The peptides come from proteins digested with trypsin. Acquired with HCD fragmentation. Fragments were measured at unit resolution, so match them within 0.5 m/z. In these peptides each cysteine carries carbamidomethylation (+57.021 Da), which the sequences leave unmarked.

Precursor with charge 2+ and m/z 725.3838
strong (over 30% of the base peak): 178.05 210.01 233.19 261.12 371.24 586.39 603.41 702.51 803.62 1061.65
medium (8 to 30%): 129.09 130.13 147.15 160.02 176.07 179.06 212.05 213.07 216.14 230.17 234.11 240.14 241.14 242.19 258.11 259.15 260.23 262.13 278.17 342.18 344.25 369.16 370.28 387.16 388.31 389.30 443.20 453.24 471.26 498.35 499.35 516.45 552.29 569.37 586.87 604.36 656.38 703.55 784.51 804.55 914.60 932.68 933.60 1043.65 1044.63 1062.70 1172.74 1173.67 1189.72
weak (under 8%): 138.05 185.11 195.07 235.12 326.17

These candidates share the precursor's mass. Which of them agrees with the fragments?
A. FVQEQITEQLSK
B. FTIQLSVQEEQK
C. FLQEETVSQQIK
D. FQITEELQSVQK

C.

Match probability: 99%
Fragment assignments: a2 = 233.19, y5 = 603.41, y7 = 803.62, y9 = 1061.65, y6 = 702.51, b3-H2O = 371.24, y5-NH3 or y10-H2O++ = 586.39, b2 = 261.12, y2 = 260.23, y3-H2O = 370.28, y1-H2O = 129.09, y3 = 388.31, y8 = 932.68, y9 M+1 = 1062.70, b3 = 389.30, y1 = 147.15, y7 M+1 = 804.55, y4 = 516.45, y8 M+1 = 933.60, y5 M+1 = 604.36, y4-NH3 = 499.35, y4-H2O = 498.35, y9-H2O = 1043.65, y8-H2O = 914.60, y6 M+1 = 703.55, y10 = 1189.72